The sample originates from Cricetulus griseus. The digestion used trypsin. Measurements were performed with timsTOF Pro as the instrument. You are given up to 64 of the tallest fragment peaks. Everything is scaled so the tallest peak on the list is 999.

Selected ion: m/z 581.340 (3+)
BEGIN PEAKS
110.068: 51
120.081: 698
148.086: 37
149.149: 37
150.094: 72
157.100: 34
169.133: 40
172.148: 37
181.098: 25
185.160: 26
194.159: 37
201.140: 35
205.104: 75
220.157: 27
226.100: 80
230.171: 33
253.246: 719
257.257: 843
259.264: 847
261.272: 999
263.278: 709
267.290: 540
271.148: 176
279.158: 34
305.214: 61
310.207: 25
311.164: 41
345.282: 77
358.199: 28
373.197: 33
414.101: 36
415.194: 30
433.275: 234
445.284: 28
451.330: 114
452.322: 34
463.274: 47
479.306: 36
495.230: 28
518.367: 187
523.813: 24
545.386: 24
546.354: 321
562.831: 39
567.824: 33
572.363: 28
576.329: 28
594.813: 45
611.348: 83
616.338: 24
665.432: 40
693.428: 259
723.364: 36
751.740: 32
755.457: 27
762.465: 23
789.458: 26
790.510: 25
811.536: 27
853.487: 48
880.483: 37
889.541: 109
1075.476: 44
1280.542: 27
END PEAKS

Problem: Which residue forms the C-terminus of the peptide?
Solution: Lysine (K)

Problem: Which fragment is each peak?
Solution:
120.08 imm F
546.35 b2
693.43 b3
433.28 b1
518.37 a2
889.54 b5
611.35 y2
305.21 tag ion
853.49 y4
665.43 a3
723.36 y3-17

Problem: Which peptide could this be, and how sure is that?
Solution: (tmtpro)-QIFPVLEC(cam)K(tmtpro)
Match probability: 95%
Competing matches: none in contention

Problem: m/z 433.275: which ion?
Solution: Identity of m/z 433.275: b1 - the first residue (Q), charge 1+.